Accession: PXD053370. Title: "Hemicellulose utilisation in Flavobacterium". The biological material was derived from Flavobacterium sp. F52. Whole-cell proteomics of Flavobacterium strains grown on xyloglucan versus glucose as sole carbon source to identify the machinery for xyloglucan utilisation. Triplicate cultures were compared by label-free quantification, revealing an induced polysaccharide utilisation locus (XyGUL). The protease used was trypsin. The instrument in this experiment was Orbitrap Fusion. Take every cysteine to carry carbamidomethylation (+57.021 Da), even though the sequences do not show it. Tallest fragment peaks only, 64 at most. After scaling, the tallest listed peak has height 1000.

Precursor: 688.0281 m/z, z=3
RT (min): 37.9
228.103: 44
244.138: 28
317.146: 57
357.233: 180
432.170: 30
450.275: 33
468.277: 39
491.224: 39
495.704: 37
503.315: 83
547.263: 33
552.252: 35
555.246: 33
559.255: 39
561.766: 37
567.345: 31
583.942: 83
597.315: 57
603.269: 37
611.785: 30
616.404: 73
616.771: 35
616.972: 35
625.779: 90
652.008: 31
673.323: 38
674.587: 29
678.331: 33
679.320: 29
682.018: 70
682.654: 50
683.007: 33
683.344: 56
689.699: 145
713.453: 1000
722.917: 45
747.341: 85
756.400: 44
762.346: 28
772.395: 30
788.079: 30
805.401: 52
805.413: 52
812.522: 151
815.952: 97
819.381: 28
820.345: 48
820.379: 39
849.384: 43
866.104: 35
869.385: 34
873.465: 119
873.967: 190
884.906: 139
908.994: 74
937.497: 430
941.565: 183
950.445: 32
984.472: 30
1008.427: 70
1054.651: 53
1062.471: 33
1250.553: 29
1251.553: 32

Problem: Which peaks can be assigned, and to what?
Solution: b4 317.146; y7^2 357.233; b5 432.170; internal PLGTV 468.277; b10-H2O^2 495.704; y5 503.315; b11-H2O^2 552.252; internal PLGTVV 567.345; y6 616.404; b12-H2O^2 616.771; b12^2 625.779; precursor-H2O^3 682.018; y7 713.453; y13^2 722.917; y8 812.522; y15^2 815.952; y16^2 873.465; y16^2 isotope 873.967; y17^2 908.994; y18^2 937.497; y9 941.565; b10 1008.427; y10 1054.651; b12 1250.553; b12 isotope 1251.553

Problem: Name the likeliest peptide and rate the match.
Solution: STGADGEDKFIEVPLGTVVK
Conf.: 0.99
Runners-up: none